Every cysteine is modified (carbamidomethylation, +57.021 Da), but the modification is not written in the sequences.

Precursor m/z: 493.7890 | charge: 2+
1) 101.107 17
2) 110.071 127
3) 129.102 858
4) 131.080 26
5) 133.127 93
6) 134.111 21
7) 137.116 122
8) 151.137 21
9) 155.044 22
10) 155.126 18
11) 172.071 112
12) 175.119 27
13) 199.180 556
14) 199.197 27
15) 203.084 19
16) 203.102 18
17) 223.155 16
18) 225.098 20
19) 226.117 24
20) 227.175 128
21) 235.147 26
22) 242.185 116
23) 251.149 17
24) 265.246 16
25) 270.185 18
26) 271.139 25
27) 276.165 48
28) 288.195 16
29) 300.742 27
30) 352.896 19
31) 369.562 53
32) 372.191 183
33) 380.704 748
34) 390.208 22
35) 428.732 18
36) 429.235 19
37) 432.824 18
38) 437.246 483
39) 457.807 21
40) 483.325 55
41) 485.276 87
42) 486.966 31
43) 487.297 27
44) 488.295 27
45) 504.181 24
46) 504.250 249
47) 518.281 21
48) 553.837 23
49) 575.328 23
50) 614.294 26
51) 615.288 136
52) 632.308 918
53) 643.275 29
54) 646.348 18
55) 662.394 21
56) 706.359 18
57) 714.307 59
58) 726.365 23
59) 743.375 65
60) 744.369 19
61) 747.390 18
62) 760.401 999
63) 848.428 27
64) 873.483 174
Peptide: ILKQNNTR
Reliability: 99%
Mods: none
Monoisotopic mass: 985.5669 Da
Error: -3.5 ppm
Matched intensity: 68%
Bond coverage: 7 of 7
Protein match: Transcription elongation factor SPT6 (SUPT6H, Q7KZ85)
Residues: 1003-1010
Species: Homo sapiens
Residues whose order the peaks leave open: none
Marked peaks: 760.401 y6, 632.308 y5, 380.704 y6++, 199.180 a2, 437.246 y7++, 504.250 y4, 372.191 y6-NH3++, 873.483 y7, 227.175 b2, 242.185 int. LK, 485.276 p-NH3++, 743.375 y6-NH3, 483.325 b4, 276.165 y2, 175.119 y1, 614.294 y5-H2O, 390.208 y3, 429.235 y7-NH3++ isotope, 428.732 y7-NH3++, 101.107 K immonium

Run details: Sampled organism(s): Homo sapiens. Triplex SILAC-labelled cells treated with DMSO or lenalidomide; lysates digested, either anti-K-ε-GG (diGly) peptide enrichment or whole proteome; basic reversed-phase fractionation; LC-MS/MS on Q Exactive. Sample details: extract: whole proteome; method: triplex SILAC (light/medium/heavy), basic reversed-phase fractionation, Q Exactive; silac mix: light lenalidomide 1 uM, medium lenalidomide 10 uM, heavy DMSO; fraction: 21. Protease used: trypsin. Note that fragmentation was by HCD.